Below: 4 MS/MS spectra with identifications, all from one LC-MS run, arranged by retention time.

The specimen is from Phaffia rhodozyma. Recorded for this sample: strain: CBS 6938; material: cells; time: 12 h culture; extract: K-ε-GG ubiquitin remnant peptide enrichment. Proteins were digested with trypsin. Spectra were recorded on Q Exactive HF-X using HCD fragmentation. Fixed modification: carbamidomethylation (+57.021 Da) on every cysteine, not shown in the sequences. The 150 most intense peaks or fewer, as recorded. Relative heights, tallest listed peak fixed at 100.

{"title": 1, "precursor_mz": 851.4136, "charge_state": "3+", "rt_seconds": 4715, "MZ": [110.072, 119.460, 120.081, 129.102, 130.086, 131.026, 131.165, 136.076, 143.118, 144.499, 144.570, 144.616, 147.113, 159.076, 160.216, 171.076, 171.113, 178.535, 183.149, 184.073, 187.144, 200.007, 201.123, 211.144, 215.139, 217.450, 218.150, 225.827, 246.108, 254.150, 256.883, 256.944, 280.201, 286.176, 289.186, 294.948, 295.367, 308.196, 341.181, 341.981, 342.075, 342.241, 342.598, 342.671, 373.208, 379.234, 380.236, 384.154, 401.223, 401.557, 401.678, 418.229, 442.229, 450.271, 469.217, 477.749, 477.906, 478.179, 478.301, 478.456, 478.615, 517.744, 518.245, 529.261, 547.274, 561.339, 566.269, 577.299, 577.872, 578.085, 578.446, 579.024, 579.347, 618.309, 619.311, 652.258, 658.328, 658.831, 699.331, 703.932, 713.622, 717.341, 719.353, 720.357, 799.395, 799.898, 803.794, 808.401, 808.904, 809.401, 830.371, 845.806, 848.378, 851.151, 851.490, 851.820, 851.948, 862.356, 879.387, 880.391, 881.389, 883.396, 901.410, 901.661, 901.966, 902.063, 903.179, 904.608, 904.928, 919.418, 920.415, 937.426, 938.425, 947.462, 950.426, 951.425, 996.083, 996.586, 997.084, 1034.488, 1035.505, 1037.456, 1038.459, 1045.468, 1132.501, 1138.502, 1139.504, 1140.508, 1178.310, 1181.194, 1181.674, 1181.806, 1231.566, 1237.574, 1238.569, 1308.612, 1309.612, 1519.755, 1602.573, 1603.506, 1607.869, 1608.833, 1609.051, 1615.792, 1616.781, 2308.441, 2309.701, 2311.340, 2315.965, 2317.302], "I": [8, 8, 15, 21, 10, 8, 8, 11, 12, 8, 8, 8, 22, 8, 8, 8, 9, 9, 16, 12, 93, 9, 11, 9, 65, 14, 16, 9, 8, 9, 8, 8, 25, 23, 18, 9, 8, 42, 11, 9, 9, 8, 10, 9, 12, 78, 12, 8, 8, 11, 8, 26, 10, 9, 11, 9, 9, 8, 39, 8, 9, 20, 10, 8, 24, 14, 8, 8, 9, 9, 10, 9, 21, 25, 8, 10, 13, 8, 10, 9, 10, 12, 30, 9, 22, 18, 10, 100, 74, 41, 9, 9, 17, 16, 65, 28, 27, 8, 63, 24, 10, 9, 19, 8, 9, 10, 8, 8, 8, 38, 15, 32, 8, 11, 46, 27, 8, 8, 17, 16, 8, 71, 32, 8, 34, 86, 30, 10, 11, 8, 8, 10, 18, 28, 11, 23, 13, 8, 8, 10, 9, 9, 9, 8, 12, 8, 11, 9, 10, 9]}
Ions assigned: y1-H2O = 129.102, y1-NH3 = 130.086, internal AV-CO = 143.118, y1 = 147.113, internal AS = 159.076, internal AV = 171.113, internal PI-CO = 183.149, a2 = 187.144, y2-NH3 = 201.123, internal PI = 211.144, b2 = 215.139, y2 = 218.150, internal ASS = 246.108, b3 = 286.176, y3 = 289.186, internal PPI = 308.196, b4 = 373.208, internal APPI = 379.234, internal APPI isotope = 380.236, y4 = 418.229, b5-H2O = 442.229, internal PPIAV = 478.301, b6-H2O = 529.261, b6 = 547.274, internal PPIAVT = 579.347, y6 = 618.309, y6 isotope = 619.311, b8-H2O = 717.341, y7 = 719.353, y7 isotope = 720.357, y16-H2O++ = 799.395, y16-H2O++ isotope = 799.898, y16++ = 808.401, y16++ isotope = 808.904, y16++ 2nd isotope = 809.401, b9-H2O = 848.378, y8-NH3 = 862.356, y8 = 879.387, y8 isotope = 880.391, y8 2nd isotope = 881.389, b10-H2O = 919.418, b10-H2O isotope = 920.415, b10 = 937.426, b10 isotope = 938.425, y9 = 950.426, y9 isotope = 951.425, b11 = 1034.488, y10 = 1037.456, y10 isotope = 1038.459, y11 = 1138.502, y11 isotope = 1139.504, y11 2nd isotope = 1140.508, y12 = 1237.574, y12 isotope = 1238.569, y13 = 1308.612, y13 isotope = 1309.612, y16 = 1615.792, y16 isotope = 1616.781
Best candidate: TIASSSSTMAPPIAVTSACTAEEAAK
Confidence: near certain, 99%

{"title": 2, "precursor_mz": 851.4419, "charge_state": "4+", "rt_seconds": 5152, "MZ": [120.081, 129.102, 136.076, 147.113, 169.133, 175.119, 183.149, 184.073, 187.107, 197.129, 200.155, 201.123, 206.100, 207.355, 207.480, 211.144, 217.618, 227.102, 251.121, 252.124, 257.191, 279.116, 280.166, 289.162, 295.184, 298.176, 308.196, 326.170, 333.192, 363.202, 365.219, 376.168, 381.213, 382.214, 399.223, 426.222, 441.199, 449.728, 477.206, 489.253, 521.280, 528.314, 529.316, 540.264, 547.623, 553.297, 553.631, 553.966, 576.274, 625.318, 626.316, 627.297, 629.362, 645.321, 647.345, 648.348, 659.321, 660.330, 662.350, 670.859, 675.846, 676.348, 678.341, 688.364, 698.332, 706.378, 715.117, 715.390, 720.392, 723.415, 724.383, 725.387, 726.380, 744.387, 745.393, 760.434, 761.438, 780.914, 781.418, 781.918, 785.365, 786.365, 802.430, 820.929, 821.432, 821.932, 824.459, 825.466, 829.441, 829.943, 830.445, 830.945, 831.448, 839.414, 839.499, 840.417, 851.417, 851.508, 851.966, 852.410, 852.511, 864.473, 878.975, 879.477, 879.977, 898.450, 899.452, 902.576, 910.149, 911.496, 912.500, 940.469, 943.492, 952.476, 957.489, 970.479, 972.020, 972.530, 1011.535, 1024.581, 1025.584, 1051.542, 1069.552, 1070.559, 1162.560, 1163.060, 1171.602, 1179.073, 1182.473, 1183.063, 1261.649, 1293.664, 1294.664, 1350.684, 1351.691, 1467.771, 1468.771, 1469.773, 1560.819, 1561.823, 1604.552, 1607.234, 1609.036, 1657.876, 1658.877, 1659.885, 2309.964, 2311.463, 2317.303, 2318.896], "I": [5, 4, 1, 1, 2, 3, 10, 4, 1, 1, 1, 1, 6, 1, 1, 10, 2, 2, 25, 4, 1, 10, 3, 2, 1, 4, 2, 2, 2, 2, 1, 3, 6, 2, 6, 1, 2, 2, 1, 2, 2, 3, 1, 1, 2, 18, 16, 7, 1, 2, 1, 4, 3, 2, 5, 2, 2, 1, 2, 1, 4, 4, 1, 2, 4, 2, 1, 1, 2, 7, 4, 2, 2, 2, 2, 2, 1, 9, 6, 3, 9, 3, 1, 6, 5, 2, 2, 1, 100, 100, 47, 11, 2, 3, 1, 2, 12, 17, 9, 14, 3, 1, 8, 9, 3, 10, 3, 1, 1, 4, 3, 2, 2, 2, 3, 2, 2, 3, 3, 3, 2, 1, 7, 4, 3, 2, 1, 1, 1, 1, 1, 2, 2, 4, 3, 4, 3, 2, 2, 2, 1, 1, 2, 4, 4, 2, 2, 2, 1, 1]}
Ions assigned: imm F = 120.081, internal VP-CO = 169.133, y1 = 175.119, internal PL-CO = 183.149, internal SV = 187.107, internal VP = 197.129, internal LS = 201.123, internal PL = 211.144, internal PE = 227.102, a2 = 251.121, a2 isotope = 252.124, b2 = 279.116, internal PLS-H2O = 280.166, y2 = 289.162, internal PLS = 298.176, internal PPL = 308.196, internal PEV = 326.170, internal PPLG = 365.219, b3 = 376.168, internal PLST = 399.223, y3 = 426.222, internal PEVD = 441.199, y8++ = 449.728, b4 = 489.253, internal K(+114.04)SVV = 528.314, internal K(+114.04)SVV isotope = 529.316, y4 = 540.264, y16+++ = 553.297, y16+++ isotope = 553.631, y16+++ 2nd isotope = 553.966, internal PLSTPE = 625.318, y5 = 627.297, b6-H2O = 659.321, b6-H2O isotope = 660.330, y13++ = 675.846, y13++ isotope = 676.348, y6 = 698.332, y15++ = 780.914, y15++ isotope = 781.418, y29++++ = 781.918, y7 = 785.365, y7 isotope = 786.365, y16-NH3++ = 820.929, y16-NH3++ isotope = 821.432, y16-NH3++ 2nd isotope = 821.932, y16++ = 829.441, y16++ isotope = 829.943, y16++ 2nd isotope = 830.445, y16++ 3rd isotope = 830.945, y17++ = 878.975, y17++ isotope = 879.477, y17++ 2nd isotope = 879.977, y8 = 898.450, y8 isotope = 899.452, y19++ = 972.020, y19++ isotope = 972.530, y9 = 1011.535, y12 = 1293.664, y12 isotope = 1294.664, y13 = 1350.684, y13 isotope = 1351.691, y15 = 1560.819, y15 isotope = 1561.823, y16 = 1657.876, y16 isotope = 1658.877, y16 2nd isotope = 1659.885
Best candidate: MFPLSTPEVDTK(+114.04)SVVPPLGPNAILSASNHNR
Confidence: near certain, 99%

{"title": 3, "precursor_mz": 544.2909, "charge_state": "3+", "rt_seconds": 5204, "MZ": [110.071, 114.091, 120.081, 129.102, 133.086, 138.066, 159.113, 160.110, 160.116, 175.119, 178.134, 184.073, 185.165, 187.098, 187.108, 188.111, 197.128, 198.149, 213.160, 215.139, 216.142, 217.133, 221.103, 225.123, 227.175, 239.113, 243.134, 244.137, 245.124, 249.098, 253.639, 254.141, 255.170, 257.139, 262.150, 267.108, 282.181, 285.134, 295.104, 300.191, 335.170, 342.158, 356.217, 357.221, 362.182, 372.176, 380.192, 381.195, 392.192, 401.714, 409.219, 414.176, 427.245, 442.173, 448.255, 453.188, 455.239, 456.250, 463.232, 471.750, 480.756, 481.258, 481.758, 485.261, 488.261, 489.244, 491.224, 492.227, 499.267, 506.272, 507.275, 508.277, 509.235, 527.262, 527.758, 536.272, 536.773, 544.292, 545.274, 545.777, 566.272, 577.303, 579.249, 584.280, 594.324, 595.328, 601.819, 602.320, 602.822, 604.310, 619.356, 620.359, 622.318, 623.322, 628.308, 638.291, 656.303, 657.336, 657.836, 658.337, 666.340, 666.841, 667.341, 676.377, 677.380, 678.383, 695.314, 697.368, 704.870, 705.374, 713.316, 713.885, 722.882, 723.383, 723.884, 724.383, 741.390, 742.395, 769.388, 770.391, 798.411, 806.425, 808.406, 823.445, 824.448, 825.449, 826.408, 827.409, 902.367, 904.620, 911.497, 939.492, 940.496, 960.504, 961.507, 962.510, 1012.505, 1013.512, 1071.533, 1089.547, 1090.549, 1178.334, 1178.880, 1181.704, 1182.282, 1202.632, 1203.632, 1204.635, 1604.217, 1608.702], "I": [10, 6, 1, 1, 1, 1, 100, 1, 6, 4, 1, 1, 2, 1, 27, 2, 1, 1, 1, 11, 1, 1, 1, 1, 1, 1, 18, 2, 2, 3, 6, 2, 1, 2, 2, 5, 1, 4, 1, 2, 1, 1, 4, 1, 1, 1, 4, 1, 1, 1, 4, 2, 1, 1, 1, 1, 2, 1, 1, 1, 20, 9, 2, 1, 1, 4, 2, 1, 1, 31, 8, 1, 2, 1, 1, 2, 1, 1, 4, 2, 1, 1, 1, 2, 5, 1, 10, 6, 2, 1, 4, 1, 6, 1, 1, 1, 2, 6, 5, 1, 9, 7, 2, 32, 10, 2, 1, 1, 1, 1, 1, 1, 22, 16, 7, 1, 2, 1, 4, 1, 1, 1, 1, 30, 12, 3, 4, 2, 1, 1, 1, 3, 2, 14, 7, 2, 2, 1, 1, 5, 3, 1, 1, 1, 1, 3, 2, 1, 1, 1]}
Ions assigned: imm H = 110.071, imm F = 120.081, a2 = 159.113, a2 isotope = 160.116, y1 = 175.119, internal VL-CO = 185.165, b2 = 187.108, b2 isotope = 188.111, internal VL = 213.160, internal LE-CO = 215.139, internal LE-CO isotope = 216.142, internal LE-H2O = 225.123, internal EH-CO = 239.113, internal LE = 243.134, internal LE isotope = 244.137, y2-NH3 = 245.124, internal EH-H2O = 249.098, y4++ = 253.639, y4++ isotope = 254.141, internal HF-CO = 257.139, y2 = 262.150, internal EH = 267.108, b3-H2O = 282.181, internal HF = 285.134, b3 = 300.191, internal HFG = 342.158, internal LEL = 356.217, internal LEL isotope = 357.221, internal LEH-H2O = 362.182, internal ELE = 372.176, internal LEH = 380.192, internal LEH isotope = 381.195, y3-NH3 = 392.192, y3 = 409.219, internal EHF = 414.176, internal HFGL = 455.239, y8-H2O++ = 471.750, y8++ = 480.756, y8++ isotope = 481.258, y8++ 2nd isotope = 481.758, internal LELE = 485.261, y4-H2O = 488.261, y4-NH3 = 489.244, y4 = 506.272, y4 isotope = 507.275, y4 2nd isotope = 508.277, internal ELEH = 509.235, internal LEHF = 527.262, y9-H2O++ = 536.272, y9-H2O++ isotope = 536.773, precursor+++ = 544.292, y10++ = 601.819, y10++ isotope = 602.320, y10++ 2nd isotope = 602.822, y5 = 619.356, y5 isotope = 620.359, y11-H2O++ = 657.336, y11-H2O++ isotope = 657.836, y11-H2O++ 2nd isotope = 658.337, y11++ = 666.340, y11++ isotope = 666.841, y11++ 2nd isotope = 667.341, y6 = 676.377, y6 isotope = 677.380, y6 2nd isotope = 678.383, y12++ = 722.882, y12++ isotope = 723.383, y12++ 2nd isotope = 723.884, y12++ 3rd isotope = 724.383, y7-NH3 = 806.425, y7 = 823.445, y7 isotope = 824.448, y7 2nd isotope = 825.449, y8 = 960.504, y8 isotope = 961.507, y8 2nd isotope = 962.510, b9 = 1012.505, b9 isotope = 1013.512, y9-H2O = 1071.533, y9 = 1089.547, y9 isotope = 1090.549, y10 = 1202.632, y10 isotope = 1203.632, y10 2nd isotope = 1204.635
Best candidate: SVLELEHFGLPFSR
Confidence: near certain, 99%

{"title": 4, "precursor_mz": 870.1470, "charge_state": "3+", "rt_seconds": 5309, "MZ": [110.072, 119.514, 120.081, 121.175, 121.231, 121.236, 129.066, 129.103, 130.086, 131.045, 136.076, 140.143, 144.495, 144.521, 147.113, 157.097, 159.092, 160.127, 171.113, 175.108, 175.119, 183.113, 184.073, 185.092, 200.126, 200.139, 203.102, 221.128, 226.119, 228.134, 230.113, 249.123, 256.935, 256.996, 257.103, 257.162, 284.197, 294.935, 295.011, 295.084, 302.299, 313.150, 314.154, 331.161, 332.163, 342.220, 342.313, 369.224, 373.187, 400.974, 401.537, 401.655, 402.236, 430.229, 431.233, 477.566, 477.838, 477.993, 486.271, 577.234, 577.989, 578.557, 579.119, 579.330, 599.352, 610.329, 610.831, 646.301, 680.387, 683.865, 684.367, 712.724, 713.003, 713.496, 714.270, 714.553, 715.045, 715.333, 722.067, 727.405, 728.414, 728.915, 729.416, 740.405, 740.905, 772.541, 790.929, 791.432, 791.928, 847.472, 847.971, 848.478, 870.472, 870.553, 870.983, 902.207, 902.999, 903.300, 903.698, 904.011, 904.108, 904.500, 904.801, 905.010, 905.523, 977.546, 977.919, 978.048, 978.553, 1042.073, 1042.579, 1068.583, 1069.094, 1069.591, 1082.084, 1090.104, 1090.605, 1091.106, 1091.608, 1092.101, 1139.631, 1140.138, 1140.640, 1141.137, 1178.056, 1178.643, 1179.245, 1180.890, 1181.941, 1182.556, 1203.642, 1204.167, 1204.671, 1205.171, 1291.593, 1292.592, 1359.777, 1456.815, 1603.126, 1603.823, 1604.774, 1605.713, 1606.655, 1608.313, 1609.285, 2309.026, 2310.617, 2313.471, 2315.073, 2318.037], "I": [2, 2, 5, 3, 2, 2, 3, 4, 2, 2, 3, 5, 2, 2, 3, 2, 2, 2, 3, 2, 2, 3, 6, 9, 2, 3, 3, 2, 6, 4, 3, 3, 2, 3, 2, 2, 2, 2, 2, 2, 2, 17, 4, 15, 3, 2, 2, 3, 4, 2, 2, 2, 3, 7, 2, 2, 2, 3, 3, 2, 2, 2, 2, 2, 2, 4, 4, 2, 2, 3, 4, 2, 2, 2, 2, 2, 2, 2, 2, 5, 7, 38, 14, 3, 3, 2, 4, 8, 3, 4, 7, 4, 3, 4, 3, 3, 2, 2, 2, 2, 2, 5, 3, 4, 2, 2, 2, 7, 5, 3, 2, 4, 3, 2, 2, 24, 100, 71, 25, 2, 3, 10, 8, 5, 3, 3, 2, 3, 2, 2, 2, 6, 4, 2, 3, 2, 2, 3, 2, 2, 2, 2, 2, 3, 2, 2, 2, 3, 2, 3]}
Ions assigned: imm F = 120.081, a2 = 175.108, y1 = 175.119, b2-H2O = 185.092, b2 = 203.102, b3-H2O = 313.150, b3-H2O isotope = 314.154, b3 = 331.161, b3 isotope = 332.163, y3 = 369.224, internal PQF = 373.187, a4 = 402.236, b4 = 430.229, b4 isotope = 431.233, internal PQFL = 486.271, internal PQFLL = 599.352, y11++ = 610.329, y11++ isotope = 610.831, y12++ = 683.865, y12++ isotope = 684.367, y13++ = 740.405, y13++ isotope = 740.905, y14++ = 790.929, y15++ = 847.472, y15++ isotope = 847.971, y15++ 2nd isotope = 848.478, y16++ = 904.011, y17++ = 977.546, y19++ = 1090.104, y20++ = 1139.631
Best candidate: TTQVPQFLLTLFPNTPSTPRPPR
Confidence: near certain, 99%